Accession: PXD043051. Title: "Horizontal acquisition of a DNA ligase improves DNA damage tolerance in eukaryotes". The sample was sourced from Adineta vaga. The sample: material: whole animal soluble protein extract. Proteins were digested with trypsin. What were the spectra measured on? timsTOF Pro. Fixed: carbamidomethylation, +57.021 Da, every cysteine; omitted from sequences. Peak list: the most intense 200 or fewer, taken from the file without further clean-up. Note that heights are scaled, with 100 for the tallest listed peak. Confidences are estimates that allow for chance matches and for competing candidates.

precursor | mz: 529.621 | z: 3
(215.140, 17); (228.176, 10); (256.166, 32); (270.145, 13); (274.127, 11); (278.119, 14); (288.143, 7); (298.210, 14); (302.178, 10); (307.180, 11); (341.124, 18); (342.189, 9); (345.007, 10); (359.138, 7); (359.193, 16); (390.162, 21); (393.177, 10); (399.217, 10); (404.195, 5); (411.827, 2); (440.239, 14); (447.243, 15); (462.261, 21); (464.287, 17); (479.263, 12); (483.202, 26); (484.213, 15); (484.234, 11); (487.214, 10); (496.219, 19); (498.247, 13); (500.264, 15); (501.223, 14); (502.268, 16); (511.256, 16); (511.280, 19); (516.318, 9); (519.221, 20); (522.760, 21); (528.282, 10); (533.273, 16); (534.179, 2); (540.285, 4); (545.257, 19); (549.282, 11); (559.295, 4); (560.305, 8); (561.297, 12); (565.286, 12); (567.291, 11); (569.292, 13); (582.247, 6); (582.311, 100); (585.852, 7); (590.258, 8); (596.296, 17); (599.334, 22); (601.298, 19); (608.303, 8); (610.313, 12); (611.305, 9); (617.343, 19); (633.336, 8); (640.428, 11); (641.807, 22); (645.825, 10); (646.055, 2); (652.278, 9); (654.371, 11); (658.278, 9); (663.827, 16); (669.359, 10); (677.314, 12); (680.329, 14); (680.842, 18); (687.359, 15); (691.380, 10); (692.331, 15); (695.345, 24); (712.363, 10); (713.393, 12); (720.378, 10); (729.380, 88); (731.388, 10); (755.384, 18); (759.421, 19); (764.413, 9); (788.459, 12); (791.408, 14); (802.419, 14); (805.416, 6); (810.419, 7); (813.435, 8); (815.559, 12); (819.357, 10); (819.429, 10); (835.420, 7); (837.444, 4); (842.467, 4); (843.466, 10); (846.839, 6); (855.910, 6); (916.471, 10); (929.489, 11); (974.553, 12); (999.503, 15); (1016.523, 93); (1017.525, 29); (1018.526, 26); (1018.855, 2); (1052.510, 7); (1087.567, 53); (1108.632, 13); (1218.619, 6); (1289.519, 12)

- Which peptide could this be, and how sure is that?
  IIAAMASSIFAAHQR (very high, 99%)

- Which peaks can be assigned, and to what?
  * 256.17 = IAA internal
* 298.21 = b3
* 359.19 = ASSI internal
* 440.24 = y3
* 500.26 = y9-NH3^2
* 511.28 = y4
* 565.29 = y5-NH3
* 582.31 = y5
* 601.30 = y11-NH3^2
* 680.84 = y13^2
* 712.36 = y6-NH3
* 729.38 = y6
* 842.47 = y7
* 929.49 = y8
* 999.50 = y9-NH3
* 1016.52 = y9
* 1017.53 = y9 M+1
* 1018.53 = y9 M+2
* 1087.57 = y10
* 1218.62 = y11